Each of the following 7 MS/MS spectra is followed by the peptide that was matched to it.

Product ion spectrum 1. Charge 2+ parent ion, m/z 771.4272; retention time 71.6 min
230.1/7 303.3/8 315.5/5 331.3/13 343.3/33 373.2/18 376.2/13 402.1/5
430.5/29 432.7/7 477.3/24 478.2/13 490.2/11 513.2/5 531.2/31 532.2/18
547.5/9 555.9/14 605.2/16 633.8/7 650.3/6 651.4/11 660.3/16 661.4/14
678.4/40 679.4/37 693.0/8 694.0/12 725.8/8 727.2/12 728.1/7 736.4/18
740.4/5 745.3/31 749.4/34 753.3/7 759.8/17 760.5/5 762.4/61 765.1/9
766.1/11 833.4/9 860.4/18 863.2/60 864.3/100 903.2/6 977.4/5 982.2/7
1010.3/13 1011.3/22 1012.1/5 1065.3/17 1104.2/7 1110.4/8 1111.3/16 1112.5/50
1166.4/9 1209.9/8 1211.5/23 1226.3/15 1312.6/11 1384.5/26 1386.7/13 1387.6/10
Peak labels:
303.3: a1
331.3: b1
376.2: y1
402.1: a2
477.3: y2
513.2: b3-H2O
531.2: b3
650.3: a4
660.3: b4-H2O
678.4: b4
766.1: y4
863.2: y5
1010.3: y6
1111.3: y7
ID: [TMT6plex]-TVTFPC[Carbamidomethyl]ETK[TMT6plex] as its M+1 isotope, probability 0.99
Modified residues: a TMT 6/10/11-plex tag on the N-terminus, carbamidomethylation on C6 and a TMT 6/10/11-plex tag on K9
Explained intensity: 24%
Precursor neutral mass: 1540.840 Da (M+1 peak)

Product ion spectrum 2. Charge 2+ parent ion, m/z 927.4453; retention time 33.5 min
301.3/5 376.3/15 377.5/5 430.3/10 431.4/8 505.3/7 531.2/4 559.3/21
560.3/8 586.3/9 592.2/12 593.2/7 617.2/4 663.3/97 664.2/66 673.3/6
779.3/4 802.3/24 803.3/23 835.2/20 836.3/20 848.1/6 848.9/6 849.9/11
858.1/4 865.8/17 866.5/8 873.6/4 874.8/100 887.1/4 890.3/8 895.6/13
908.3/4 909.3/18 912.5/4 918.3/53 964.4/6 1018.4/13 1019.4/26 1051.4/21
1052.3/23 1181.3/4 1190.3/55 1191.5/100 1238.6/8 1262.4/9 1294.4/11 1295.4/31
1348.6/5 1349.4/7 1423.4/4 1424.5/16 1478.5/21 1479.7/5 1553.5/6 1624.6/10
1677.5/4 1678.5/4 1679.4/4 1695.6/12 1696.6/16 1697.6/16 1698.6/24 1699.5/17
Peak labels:
301.3: b1
376.3: y1
377.5: y1 iso1
430.3: b2
505.3: y2
531.2: a3
559.3: b3
560.3: b3 iso1
592.2: y3
663.3: y4
673.3: b5
802.3: b6
835.2: y6
918.3: precursor-H2O^2
964.4: y7
1018.4: b8
1051.4: y8
1190.3: b10
1294.4: y11
1348.6: b12
1423.4: y12
ID: [TMT6plex]-AEEGGESEGDASEK[TMT6plex] as its M+1 isotope, probability 0.99
Modified residues: a TMT 6/10/11-plex tag on the N-terminus and a TMT 6/10/11-plex tag on K14
Explained intensity: 36%
Precursor neutral mass: 1852.876 Da (M+1 peak)

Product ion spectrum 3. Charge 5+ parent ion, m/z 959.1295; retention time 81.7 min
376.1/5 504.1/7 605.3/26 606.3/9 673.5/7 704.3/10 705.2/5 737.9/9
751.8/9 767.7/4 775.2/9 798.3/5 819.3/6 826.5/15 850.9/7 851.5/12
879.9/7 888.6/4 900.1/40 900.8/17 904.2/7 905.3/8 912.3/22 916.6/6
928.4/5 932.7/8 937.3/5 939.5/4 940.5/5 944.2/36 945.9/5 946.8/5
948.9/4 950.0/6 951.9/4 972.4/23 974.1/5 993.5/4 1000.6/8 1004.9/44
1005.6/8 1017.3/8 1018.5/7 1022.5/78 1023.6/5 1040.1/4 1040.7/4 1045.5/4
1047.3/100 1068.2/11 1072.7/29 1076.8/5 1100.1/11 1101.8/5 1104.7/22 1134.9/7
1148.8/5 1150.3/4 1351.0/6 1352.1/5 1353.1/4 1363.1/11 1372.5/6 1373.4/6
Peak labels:
376.1: y1
504.1: y2
605.3: y3
606.3: y3 iso1
673.5: b7^2
704.3: y4
705.2: y4 iso1
775.2: y5
900.1: b21^3
972.4: b14^2
1068.2: y28^3
1072.7: b16^2
1104.7: b5
ID: [TMT6plex]-K[TMT6plex]PQYEQLTAAGQGILSRPGEDPSLHGIVNEQLEAVTQK[TMT6plex] as its M+2 isotope, probability 0.90; or [TMT6plex]-K[TMT6plex]PQYEQLTAAGQGILSRPGEDPSLHGIVN[Deamidated]EQLEAVTQK[TMT6plex] as its M+1 isotope, probability 0.05
Modified residues: a TMT 6/10/11-plex tag on the N-terminus, a TMT 6/10/11-plex tag on K1 and a TMT 6/10/11-plex tag on K38
Explained intensity: 26%
Precursor neutral mass: 4790.611 Da (M+2 peak)

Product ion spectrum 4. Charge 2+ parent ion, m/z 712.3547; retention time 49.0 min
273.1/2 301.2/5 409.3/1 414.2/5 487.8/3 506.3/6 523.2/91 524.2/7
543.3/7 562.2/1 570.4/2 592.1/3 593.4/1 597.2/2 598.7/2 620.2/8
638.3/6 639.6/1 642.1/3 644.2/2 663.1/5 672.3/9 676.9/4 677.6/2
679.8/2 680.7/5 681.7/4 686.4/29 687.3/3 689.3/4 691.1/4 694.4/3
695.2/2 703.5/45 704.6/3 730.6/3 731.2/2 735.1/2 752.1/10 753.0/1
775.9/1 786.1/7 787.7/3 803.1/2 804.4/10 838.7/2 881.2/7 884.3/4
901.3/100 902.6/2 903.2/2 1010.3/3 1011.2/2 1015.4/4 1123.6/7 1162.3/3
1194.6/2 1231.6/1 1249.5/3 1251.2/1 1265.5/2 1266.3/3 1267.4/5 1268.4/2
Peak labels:
301.2: b1
414.2: b2
523.2: y4
524.2: y4 iso1
543.3: b3
620.2: y5-H2O
638.3: y5
672.3: b4
703.5: precursor-H2O^2
752.1: y6
753.0: y6 iso1
881.2: y7
884.3: b6-NH3
901.3: b6
1010.3: y8
1011.2: y8 iso1
1015.4: b7
1123.6: y9
1249.5: b9
ID: [TMT6plex]-ALEENN[Deamidated]NFSR, probability 0.98
Modified residues: a TMT 6/10/11-plex tag on the N-terminus and deamidation on N6
Explained intensity: 68%
Precursor neutral mass: 1422.695 Da

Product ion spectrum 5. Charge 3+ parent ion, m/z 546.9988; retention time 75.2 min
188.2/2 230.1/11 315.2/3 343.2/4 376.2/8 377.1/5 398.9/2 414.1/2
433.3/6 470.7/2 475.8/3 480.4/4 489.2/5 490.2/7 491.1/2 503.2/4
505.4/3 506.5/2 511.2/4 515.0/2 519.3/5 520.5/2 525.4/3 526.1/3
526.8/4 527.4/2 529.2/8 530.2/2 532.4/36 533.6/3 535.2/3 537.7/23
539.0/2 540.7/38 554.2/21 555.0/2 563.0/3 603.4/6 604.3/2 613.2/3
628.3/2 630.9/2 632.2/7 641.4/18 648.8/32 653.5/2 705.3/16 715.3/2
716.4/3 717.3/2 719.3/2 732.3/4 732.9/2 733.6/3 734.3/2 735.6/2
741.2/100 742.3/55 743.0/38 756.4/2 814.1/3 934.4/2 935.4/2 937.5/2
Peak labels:
343.2: b1
376.2: y1
414.1: b2
433.3: y2
532.4: y3
563.0: y9^2
648.8: y11^2
ID: [TMT6plex]-IATLASGLEVGK[TMT6plex] and a sodium ion in place of a proton (+21.982 Da), position not fixed by the fragments, probability 0.90
Precursor neutral mass: 1637.975 Da

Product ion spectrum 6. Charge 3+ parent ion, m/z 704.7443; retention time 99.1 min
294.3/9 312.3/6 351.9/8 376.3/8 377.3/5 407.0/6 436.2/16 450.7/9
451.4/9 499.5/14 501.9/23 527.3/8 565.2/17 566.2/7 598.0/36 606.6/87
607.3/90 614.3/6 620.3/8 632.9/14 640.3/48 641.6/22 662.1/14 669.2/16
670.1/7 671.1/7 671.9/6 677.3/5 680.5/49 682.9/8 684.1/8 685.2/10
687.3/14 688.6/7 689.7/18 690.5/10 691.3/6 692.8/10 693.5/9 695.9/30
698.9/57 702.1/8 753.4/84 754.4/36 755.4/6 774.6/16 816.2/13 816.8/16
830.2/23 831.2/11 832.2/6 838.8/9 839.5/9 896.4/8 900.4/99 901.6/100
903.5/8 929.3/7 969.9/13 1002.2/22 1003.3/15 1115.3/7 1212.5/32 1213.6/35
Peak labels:
436.2: y3
501.9: y8^2
527.3: b3
565.2: y4
566.2: y4 iso1
607.3: y10^2
632.9: b10-H2O^2
640.3: b4
671.1: y11-H2O^2
680.5: y11^2
685.2: y5-NH3
698.9: precursor-H2O^3
702.1: y5
753.4: b5
754.4: b5 iso1
774.6: b12^2
830.2: y6
831.2: y6 iso1
839.5: b13^2
900.4: b6
901.6: y7
969.9: b15^2
1002.2: y8
1003.3: y8 iso1
1115.3: y9
1212.5: y10
ID: [TMT6plex]-ALLLLFPLTAQHENFR, probability 0.99
Modified residues: a TMT 6/10/11-plex tag on the N-terminus
Explained intensity: 62%
Precursor neutral mass: 2111.211 Da

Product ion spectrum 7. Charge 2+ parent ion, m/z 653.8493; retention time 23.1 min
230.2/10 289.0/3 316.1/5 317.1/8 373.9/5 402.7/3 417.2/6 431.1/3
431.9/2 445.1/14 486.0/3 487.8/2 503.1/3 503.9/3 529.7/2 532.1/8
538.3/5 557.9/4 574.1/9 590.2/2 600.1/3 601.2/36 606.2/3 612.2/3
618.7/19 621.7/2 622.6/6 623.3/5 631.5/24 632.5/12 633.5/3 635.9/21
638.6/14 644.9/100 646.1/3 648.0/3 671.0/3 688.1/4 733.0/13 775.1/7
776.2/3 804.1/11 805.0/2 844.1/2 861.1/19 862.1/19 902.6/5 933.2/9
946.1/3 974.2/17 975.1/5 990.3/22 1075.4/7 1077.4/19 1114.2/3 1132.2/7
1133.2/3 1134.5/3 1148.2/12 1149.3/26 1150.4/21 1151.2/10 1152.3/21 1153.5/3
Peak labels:
289.0: a1
316.1: y3-NH3
317.1: b1
373.9: b2
445.1: b3
486.0: y5-NH3
503.1: y5
532.1: b4
574.1: y6
601.2: b5-H2O
644.9: precursor-H2O^2
671.0: y7-NH3
688.1: y7
733.0: b6
775.1: y8
804.1: b7
805.0: b7 iso1
861.1: b8
862.1: y9
933.2: y10
974.2: b9
975.1: b9 iso1
990.3: y11
1075.4: b10
1114.2: b11-H2O
1132.2: b11
1133.2: b11 iso1
ID: [TMT6plex]-SGASSNAGLTGR, probability 0.99
Modified residues: a TMT 6/10/11-plex tag on the N-terminus
Explained intensity: 54%
Precursor neutral mass: 1305.684 Da

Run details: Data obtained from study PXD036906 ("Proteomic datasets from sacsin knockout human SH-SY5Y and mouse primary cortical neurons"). Species of origin: Mus musculus. The study asks how loss of sacsin, the protein mutated in the inherited cerebellar ataxia ARSACS, causes cellular deficits. Sacsin knockout and wild type human SH-SY5Y cells and mouse primary cortical neurons were profiled by proteome, phosphoproteome, kinome and surfaceome analyses. The single run here is a TMT-multiplexed primary neuron proteome search result that combines both genotypes. Protein cleavage by trypsin. Frag. method: CID. Low-resolution MS/MS; allow 0.5 m/z on fragment masses.